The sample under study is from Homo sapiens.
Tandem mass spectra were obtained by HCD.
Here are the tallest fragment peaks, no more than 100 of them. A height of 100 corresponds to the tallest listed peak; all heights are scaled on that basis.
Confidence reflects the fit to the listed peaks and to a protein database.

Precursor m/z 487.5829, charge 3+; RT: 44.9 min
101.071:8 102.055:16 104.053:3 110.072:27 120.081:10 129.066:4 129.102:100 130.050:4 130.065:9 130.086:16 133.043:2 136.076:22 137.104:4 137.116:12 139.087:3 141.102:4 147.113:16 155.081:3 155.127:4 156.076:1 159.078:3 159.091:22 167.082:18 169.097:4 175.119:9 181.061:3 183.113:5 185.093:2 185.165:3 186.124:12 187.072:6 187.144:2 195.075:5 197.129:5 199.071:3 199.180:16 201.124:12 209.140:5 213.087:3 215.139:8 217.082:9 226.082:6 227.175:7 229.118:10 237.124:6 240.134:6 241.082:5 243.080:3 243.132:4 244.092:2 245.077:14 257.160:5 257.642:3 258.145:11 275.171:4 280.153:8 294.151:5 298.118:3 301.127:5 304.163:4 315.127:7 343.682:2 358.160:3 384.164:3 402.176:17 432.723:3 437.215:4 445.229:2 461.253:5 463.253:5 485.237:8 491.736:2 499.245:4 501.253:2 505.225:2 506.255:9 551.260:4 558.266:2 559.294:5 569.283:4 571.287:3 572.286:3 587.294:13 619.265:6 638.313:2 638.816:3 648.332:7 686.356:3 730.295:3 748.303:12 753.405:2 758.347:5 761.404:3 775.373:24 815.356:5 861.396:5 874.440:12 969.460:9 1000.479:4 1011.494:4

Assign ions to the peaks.
147.11 is y1 +K; 275.17 is y2 +Q; 461.25 is y3 +W; 775.37 is y6 +GEQ; 874.44 is y7 +V; 1011.49 is y8 +H; 506.26 is y8(2+); 638.31 is y10(2+) +TY; 186.12 is b2 +GK; 587.29 is b5 +TYH; 294.15 is b5(2+); 686.36 is b6 +V; 343.68 is b6(2+); 1000.48 is b9 +GEQ; 129.10 is y1-18; 130.09 is y1-17; 257.16 is y2-18; 258.15 is y2-17; 572.29 is y4-17; 758.35 is y6-17; 169.10 is b2-17; 569.28 is b5-18; 491.74 is b9-18(2+); 315.13 is int(GEQ); 384.16 is int(TYH-18); 402.18 is int(TYH); 101.07 is imm Q; 102.06 is imm E; 110.07 is imm H; 136.08 is imm Y; 159.09 is imm W; 638.82 is y10(2+)+i

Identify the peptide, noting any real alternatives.
  GKTYHVGEQWQK [0.99]